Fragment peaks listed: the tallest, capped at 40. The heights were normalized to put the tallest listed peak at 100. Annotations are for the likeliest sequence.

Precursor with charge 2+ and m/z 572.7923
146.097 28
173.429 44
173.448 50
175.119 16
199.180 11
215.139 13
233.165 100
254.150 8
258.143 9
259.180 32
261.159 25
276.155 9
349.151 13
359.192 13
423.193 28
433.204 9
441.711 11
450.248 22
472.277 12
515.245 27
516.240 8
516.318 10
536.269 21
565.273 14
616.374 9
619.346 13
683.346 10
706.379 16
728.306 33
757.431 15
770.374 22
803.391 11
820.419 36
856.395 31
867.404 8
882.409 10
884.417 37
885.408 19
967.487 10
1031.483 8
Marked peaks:
y_2 276.16
y_3 423.19
y_4 536.27
y_5 683.35
y_6 770.37
y_7 884.42
y_8 1031.48
y_8²⁺ 516.24
b_2 261.16
y_2-H2O 258.14
y_3-CH4SO 359.19
y_4-CH4SO 472.28
y_5-CH4SO 619.35
y_6-CH4SO 706.38
y_7-CH4SO 820.42
y_8-CH4SO 967.49
a_2 233.17
int FNS 349.15
Proposed sequence: LFNSFLM[Oxidation]EK
Conf.: strong
Close rivals: none close
PTMs: oxidation on M7 | Formula: C53H81N11O15S | Bond coverage: 7 of 8 | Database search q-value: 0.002 | Protein match: DNA topoisomerase 3 (topB2, Q185E5) | Taxon: Clostridioides difficile | Observed mass: 1143.570 Da | Residues whose order the peaks leave open: E8-K9

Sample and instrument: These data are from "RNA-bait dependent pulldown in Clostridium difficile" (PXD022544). Sample organism: Clostridioides difficile 630. Sample conditions: strain: 630; material: cell lysate; extract: RNA-bait pull-down eluate (streptavidin beads). Enzymatic digestion was performed using trypsin. How were the spectra acquired? On Orbitrap Fusion, using HCD.